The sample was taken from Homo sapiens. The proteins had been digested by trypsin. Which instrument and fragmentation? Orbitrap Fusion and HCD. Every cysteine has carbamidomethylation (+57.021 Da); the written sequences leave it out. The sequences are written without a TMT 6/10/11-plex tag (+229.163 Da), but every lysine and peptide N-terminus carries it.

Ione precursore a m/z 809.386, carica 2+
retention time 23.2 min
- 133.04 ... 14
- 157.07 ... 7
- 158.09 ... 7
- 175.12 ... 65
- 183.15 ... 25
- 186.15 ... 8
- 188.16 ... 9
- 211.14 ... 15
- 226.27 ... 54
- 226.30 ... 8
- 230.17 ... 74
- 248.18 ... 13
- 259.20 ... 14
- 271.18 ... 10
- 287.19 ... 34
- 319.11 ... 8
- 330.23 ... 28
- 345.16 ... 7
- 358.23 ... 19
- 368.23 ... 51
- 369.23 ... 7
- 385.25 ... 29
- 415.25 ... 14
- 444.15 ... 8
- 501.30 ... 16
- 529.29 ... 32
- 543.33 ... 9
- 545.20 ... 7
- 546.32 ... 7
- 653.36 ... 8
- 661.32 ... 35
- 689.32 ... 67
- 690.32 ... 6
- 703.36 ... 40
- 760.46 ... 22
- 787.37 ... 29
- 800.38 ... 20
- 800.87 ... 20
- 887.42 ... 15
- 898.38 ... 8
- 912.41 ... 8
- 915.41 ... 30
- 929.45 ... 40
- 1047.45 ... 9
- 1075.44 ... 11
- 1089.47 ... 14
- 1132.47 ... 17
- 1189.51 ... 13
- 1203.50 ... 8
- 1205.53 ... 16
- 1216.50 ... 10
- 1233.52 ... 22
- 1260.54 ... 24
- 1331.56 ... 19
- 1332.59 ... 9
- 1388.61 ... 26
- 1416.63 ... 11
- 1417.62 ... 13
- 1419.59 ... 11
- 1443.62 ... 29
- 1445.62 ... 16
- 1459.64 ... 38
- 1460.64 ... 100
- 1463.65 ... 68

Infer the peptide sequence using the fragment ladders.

With a charge of 2+, the precursor at m/z 809.386 amounts to 1616.757 Da as a neutral molecule.

y ladder, read from the C-terminal end, beginning with water plus a proton (19.018):
y1 175.12: +156.10 = R
y3 385.25: +210.13 = possibly L/I + P
y5 543.33: +158.08 = possibly A + S, or G + T
y6 703.36: +160.03 = C(+57.02)
y8 929.45: +226.09 = possibly E + P
y9 1089.47: +160.02 = C(+57.02)
y10 1203.50: +114.03 = N
y11 1260.54: +57.04 = G
y12 1331.56: +71.02 = A
Step from the final y ion to the whole peptide (MH+): 286.20 = G with the terminal +229.16

b series, read from the N-terminus, starting from a proton (1.007):
b1 287.19: +286.18 = G with the terminal +229.16
b2 358.23: +71.04 = A
b3 415.25: +57.02 = G
b4 529.29: +114.04 = N
b5 689.32: +160.03 = C(+57.02)
b7 915.41: +226.09 = possibly E + P
b8 1075.44: +160.03 = C(+57.02)
b9 1132.47: +57.03 = G
b10 1233.52: +101.05 = T
Between the last b ion and the whole peptide (MH+ - H2O): 366.23 = an unassigned stretch

Partial sequence: GAGNC{226.09}CGT{210.13}R.

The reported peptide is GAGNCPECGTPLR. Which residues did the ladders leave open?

Gap 226.09 -> PE (226.095)
Gap 210.13 -> PL (210.137)
The peptide's calculated mass is 1616.760 Da.

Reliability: 99%
Explained peaks:
230.17 tag ion
689.32 b5
175.12 y1
368.23 y3-NH3
929.45 y8
703.36 y6
661.32 a5
287.19 b1
529.29 b4
915.41 b7
385.25 y3
330.23 a2
183.15 int. PL-CO
1260.54 y11
1233.52 b10
800.87 precursor-NH3 2+
800.38 precursor-H2O 2+
1331.56 y12
358.23 b2
1132.47 b9
501.30 a4
1205.53 a10
211.14 int. PL
887.42 a7
415.25 b3
259.20 a1
1089.47 y9
133.04 Imm-C(cam)
1075.44 b8
271.18 y2-NH3
1216.50 b10-NH3
543.33 y5
1047.45 a8
1203.50 y10
912.41 y8-NH3
898.38 b7-NH3
319.11 int. CGT
545.20 int. PECGT
158.09 y1-NH3